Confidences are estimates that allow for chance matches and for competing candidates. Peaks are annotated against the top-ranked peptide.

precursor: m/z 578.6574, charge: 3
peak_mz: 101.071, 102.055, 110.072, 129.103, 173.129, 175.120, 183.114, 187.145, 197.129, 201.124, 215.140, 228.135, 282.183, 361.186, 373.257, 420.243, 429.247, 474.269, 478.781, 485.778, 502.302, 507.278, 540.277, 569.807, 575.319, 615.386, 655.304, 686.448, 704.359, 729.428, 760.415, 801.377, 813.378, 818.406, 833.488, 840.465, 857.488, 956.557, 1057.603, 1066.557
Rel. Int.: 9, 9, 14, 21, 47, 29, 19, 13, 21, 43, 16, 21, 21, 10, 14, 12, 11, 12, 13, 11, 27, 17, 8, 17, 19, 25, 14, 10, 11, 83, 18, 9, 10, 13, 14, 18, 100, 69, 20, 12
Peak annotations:
- 175.120: y1 +R
- 540.277: y4 +YTT
- 655.304: y5 +D
- 1066.557: y9
- 760.415: y13²⁺
- 507.278: y13³⁺
- 215.140: b2 +IT
- 197.129: b2-H2O
- 187.145: a2
- 101.071: Imm-Q
- 102.055: Imm-E
Best candidate: ITPEVKAQLVDYTTR
Probability: 0.85
PTMs: none
Molecular formula: C77H128N20O25
Theoretical neutral mass: 1732.9359 Da
Share of listed intensity explained: 19%
Bonds covered: 5 of 14
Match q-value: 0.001
From protein: Carbamoyl phosphate synthase large chain (carB, A0A1M6BTE4)
Location: 793-807
Peptide ends: one end was not made by the enzyme
Residues whose order the peaks leave open: I1-T2, P3-K6, A7-V10, Y12-T14

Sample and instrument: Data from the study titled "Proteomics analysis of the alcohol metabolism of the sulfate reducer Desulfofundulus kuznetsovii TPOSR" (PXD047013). The sample analysed here came from Desulfofundulus sp. TPOSR. The proteins were cleaved with trypsin. Instrument: Orbitrap Exploris 480; fragmentation: HCD.